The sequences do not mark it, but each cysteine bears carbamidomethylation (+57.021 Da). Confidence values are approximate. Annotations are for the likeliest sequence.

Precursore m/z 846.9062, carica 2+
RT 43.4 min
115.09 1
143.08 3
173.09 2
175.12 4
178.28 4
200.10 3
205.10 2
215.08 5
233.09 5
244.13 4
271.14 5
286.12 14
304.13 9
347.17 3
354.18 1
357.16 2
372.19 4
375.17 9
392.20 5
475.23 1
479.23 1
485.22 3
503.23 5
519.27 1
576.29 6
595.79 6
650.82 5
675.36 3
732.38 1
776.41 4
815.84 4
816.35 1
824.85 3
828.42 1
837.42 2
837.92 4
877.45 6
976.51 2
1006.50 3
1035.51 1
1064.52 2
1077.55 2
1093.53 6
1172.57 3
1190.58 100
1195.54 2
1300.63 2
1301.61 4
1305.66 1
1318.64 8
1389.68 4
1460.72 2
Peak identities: y1 +R (175.12), y4 +NMV (519.27), y5 +G (576.29), y6 +V (675.36), y7 +T (776.41), y8 +T (877.45), y9 +E (1006.50), y10 +S (1093.53), y11 +P (1190.58), y11^2 (595.79), y12 +Q (1318.64), y13 +A (1389.68), y14 +A (1460.72), b2 +MT (233.09), b3 +A (304.13), b4 +A (375.17), b5 +Q (503.23), b8 +PSE (816.35), y11-18 (1172.57), y12-18 (1300.63), y12-17 (1301.61), y12-18^2 (650.82), b2-18 (215.08), b3-18 (286.12), b4-18 (357.16), b5-18 (485.22), a2 (205.10), a4 (347.17), a5 (475.23), internal AA-28 (115.09), internal AA (143.08), internal TA (173.09), internal AQ (200.10), internal TAA (244.13), internal AAQ (271.14), internal TAAQ (372.19)
Rank 1: MTAAQPSETTVGNMVR
ID confidence: 0.99
Alternatives: none in contention
PTMs: none
Chemical formula: C68H117N21O25S2
Precursor error: +0.4 ppm
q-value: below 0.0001
Organism: Homo sapiens
Observed mass: 1691.798 Da
Residues the ladder does not order: M1-T2, N13-V15

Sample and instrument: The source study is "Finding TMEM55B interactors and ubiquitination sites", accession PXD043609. Sample: Homo sapiens. Experimental condition: strain: U2OS; material: cells; genotype: overexpression of TMEM55B-GFP; extract: GFP immunoprecipitation, gel bands. The protein sample was treated with trypsin for digestion. MS instrument: Orbitrap Fusion Lumos | fragmentation: HCD.